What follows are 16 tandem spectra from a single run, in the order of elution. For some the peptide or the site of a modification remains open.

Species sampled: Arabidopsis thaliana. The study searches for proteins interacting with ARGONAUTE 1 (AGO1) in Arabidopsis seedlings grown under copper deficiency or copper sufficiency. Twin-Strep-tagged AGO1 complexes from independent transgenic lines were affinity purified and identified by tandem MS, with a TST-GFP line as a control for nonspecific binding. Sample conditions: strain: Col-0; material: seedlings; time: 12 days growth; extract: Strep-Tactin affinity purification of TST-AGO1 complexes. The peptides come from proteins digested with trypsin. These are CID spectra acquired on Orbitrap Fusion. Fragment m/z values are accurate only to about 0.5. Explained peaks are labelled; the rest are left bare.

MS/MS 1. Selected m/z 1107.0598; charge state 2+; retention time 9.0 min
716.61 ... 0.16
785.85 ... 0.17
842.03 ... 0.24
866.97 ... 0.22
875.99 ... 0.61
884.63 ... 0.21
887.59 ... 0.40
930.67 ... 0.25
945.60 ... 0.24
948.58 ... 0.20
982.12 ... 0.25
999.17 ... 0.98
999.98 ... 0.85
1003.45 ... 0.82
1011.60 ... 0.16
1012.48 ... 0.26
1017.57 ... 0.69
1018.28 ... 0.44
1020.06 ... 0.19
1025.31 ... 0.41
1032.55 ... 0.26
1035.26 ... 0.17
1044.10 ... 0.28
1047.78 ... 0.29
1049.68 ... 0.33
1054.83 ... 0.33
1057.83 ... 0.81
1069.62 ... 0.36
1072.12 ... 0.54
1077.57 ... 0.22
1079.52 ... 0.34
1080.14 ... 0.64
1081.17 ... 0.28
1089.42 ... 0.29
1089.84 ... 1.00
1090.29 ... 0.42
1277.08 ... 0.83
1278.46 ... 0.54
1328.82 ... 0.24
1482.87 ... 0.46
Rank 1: no confident match

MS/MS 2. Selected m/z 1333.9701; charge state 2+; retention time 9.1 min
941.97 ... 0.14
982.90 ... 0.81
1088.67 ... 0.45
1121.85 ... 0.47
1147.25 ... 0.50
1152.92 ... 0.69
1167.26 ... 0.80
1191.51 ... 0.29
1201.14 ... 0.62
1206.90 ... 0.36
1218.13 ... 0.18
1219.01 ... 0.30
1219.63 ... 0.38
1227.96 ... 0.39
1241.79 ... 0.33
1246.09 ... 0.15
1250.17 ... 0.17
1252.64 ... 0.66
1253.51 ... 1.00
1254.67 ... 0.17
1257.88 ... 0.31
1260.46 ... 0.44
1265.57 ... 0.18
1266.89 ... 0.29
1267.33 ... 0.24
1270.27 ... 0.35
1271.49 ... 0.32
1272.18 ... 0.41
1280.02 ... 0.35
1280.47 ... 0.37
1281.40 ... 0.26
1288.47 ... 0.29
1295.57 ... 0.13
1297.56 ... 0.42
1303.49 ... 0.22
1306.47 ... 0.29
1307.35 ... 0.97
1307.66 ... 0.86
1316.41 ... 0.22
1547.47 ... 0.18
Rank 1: unassigned

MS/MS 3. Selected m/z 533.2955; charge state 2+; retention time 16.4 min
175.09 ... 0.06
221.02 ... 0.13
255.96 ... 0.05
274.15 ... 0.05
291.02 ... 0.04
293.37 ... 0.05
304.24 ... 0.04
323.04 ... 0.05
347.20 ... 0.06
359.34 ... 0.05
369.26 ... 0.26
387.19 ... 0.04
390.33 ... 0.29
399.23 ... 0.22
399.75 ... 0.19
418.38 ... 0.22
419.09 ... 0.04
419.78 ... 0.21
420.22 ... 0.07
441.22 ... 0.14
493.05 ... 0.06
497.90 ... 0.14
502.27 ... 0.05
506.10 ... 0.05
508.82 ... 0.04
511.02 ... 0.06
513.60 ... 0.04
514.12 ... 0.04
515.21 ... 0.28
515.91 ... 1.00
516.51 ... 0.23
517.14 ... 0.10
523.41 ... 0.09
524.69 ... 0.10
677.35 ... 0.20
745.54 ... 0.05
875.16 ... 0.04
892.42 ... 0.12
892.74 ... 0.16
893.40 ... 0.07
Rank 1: unassigned

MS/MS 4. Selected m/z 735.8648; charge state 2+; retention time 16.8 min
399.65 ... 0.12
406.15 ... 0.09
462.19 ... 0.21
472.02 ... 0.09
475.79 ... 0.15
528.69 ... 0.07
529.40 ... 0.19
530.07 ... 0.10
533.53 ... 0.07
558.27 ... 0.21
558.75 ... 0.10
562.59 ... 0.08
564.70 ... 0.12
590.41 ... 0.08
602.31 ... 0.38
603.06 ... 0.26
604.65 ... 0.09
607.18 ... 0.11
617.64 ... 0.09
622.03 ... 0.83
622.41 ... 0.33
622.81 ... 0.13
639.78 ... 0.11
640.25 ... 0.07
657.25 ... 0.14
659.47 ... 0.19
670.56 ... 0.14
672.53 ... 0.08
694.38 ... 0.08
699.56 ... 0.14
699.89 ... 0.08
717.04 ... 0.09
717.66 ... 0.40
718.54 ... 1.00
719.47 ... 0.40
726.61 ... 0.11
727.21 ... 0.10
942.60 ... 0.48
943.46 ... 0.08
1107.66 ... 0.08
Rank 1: unknown

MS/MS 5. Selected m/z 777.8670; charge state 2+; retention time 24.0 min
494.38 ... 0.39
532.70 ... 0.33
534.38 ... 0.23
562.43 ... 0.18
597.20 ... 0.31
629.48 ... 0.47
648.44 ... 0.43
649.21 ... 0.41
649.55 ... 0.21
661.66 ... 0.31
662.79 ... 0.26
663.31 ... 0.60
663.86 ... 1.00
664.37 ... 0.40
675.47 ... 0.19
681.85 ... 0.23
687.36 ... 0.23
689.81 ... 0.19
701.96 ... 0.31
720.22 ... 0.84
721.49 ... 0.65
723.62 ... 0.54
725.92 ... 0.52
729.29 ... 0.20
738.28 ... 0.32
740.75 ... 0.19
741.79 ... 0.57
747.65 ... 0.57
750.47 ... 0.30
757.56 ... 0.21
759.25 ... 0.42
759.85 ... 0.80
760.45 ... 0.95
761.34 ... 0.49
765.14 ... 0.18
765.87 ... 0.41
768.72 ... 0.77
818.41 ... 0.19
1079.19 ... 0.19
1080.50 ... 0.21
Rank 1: no peptide assigned

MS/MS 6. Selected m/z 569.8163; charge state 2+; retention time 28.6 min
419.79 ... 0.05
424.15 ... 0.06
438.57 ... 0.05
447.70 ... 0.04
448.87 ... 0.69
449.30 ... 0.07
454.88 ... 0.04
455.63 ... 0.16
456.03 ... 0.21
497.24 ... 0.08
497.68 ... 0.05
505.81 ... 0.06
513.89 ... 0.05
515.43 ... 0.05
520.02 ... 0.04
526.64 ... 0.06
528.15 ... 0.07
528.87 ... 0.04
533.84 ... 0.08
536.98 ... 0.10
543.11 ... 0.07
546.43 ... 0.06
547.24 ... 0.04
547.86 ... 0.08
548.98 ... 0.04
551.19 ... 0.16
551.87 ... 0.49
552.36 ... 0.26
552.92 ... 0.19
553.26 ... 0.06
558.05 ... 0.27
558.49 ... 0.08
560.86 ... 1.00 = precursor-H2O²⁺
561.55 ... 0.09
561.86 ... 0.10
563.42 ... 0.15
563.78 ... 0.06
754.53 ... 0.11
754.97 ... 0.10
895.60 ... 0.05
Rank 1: SSNTYIGKIR
Certainty: 0.25

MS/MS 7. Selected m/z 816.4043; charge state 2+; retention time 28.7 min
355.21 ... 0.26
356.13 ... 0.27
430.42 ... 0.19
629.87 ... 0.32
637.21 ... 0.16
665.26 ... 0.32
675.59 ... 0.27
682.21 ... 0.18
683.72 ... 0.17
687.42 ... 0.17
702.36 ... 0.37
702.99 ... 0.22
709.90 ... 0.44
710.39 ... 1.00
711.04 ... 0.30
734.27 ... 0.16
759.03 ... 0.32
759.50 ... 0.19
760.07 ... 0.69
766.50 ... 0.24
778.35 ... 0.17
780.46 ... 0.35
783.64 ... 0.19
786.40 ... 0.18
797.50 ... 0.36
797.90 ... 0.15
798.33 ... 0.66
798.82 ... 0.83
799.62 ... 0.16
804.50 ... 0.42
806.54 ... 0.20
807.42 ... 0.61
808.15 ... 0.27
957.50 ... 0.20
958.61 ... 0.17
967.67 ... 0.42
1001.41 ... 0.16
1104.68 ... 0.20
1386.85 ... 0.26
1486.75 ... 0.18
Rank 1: no reliable match

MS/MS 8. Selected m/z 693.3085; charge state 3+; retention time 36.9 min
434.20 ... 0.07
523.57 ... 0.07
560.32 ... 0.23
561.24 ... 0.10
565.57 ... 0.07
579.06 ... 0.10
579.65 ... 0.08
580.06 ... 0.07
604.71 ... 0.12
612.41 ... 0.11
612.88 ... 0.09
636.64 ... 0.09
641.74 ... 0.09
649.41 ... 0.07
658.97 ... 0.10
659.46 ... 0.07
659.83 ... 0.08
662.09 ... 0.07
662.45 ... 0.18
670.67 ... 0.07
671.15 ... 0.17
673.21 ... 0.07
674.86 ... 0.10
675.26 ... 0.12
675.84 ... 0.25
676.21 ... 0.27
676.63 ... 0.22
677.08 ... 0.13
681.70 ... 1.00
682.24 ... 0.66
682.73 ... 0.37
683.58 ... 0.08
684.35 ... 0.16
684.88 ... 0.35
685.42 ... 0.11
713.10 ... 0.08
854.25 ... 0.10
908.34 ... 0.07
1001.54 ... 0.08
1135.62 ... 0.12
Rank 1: no peptide assigned

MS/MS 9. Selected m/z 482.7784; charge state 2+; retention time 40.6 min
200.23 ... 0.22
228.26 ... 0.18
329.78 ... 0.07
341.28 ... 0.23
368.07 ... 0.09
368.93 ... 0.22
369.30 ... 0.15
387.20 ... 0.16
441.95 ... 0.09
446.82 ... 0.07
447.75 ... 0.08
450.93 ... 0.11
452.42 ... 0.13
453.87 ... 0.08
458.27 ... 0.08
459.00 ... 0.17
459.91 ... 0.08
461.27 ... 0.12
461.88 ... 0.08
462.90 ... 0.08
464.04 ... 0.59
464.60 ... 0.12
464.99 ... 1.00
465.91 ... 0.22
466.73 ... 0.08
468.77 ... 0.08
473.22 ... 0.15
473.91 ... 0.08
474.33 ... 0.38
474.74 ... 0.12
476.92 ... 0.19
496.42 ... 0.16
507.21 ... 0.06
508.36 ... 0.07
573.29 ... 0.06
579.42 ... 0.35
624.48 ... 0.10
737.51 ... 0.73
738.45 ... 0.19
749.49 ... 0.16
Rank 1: unassigned

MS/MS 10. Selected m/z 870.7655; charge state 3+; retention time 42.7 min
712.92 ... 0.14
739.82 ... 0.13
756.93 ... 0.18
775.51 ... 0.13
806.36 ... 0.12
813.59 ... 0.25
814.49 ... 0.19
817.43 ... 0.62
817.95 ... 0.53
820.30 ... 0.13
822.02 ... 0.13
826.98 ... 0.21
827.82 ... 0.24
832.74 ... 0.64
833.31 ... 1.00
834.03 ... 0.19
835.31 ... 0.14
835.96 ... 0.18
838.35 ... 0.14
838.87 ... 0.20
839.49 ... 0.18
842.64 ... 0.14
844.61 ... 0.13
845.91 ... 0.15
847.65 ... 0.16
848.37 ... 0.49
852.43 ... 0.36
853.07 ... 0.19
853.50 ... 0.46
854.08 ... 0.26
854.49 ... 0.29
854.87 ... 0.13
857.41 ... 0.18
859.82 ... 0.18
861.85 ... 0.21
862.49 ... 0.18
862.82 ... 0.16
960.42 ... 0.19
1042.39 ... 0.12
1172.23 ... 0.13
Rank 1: none found

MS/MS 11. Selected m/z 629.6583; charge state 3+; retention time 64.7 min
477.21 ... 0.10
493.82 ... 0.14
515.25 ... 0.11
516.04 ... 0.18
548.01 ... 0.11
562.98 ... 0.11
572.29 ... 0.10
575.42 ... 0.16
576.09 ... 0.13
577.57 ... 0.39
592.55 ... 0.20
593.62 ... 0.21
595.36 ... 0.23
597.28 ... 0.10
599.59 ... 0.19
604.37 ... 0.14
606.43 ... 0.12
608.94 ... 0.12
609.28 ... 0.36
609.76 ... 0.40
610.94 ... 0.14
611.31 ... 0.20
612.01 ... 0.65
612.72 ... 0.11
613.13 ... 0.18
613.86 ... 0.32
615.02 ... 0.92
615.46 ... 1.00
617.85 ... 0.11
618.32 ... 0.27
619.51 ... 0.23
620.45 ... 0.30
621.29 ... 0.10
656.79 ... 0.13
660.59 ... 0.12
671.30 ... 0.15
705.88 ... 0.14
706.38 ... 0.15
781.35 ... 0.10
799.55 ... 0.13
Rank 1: unidentified

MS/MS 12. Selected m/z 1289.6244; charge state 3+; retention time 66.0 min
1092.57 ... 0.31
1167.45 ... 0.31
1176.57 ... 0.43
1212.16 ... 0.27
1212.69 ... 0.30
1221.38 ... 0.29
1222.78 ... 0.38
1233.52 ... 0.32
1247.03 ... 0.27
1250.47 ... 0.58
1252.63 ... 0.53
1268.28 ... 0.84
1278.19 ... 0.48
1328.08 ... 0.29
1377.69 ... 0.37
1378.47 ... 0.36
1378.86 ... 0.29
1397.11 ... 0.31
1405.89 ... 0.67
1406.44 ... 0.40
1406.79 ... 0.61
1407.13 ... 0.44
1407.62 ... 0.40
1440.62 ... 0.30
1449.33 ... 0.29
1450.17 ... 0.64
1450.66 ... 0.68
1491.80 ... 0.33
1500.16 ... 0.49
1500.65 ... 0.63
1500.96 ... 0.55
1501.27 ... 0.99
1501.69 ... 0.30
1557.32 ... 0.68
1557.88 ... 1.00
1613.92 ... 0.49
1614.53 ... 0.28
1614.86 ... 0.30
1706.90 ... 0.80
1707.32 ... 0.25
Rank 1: unassigned

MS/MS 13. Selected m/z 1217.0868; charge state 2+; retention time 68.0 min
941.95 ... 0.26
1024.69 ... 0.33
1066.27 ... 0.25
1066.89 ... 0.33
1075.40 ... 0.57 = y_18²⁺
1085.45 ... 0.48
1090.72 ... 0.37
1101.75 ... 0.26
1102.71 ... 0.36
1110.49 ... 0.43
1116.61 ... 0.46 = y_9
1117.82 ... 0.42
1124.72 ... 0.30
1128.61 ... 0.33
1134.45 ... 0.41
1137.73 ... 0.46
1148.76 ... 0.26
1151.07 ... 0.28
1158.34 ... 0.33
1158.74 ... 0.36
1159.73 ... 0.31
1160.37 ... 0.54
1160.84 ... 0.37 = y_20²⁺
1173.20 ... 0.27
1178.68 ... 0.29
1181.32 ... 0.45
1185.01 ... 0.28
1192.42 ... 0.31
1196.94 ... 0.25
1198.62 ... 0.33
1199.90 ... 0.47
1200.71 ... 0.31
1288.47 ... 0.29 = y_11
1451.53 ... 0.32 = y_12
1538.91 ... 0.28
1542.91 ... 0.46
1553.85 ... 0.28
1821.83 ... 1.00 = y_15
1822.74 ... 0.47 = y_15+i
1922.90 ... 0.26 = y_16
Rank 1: IGILNTPSWYTAGEQEYFTDK
Certainty: 0.85
Calculated mass: 2432.1536 Da
Bond coverage: 7 of 20

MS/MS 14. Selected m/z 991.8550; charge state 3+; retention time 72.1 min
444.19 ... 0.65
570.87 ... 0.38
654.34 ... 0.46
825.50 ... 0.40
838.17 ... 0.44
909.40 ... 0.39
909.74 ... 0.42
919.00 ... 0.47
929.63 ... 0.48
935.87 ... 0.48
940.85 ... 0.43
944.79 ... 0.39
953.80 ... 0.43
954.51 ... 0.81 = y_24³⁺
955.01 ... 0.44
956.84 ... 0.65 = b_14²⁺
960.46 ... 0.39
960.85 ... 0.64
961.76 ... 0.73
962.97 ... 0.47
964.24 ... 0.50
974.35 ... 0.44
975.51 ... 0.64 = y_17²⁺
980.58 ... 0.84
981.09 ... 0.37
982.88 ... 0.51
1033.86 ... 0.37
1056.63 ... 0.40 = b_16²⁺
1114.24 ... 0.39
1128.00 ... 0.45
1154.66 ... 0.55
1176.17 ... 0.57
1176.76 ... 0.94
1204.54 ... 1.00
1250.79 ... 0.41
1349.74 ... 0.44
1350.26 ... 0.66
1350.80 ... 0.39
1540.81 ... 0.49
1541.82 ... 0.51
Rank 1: IFLAVFFWM[+15.9949]FLFFWVTVTDGTGKGK
Certainty: 0.40

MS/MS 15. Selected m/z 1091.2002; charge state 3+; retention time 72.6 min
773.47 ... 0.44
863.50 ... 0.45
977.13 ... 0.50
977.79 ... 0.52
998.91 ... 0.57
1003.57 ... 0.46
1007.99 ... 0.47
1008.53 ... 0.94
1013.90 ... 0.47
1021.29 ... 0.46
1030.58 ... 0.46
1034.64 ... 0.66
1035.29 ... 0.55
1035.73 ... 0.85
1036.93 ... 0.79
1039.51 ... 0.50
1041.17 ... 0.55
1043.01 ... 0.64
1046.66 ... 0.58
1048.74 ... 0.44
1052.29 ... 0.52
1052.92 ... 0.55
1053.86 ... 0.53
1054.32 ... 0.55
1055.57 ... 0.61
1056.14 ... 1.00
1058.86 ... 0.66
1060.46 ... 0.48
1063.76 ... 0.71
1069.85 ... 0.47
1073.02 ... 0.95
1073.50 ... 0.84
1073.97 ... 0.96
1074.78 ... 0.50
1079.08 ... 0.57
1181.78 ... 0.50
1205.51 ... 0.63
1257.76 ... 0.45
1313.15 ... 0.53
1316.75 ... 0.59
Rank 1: none found

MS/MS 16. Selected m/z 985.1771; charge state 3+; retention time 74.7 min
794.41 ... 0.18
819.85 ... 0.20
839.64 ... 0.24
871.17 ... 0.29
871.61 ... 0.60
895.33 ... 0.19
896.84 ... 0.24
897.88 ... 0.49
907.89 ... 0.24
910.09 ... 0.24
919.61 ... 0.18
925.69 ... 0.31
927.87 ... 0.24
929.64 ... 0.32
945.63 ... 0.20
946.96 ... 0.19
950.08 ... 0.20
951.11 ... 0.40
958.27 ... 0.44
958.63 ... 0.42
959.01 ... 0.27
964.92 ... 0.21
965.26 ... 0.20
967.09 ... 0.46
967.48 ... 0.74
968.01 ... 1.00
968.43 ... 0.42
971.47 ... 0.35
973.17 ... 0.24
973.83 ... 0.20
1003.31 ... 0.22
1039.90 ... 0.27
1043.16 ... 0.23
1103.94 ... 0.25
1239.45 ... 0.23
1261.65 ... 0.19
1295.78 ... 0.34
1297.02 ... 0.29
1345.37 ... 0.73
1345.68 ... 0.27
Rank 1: unidentified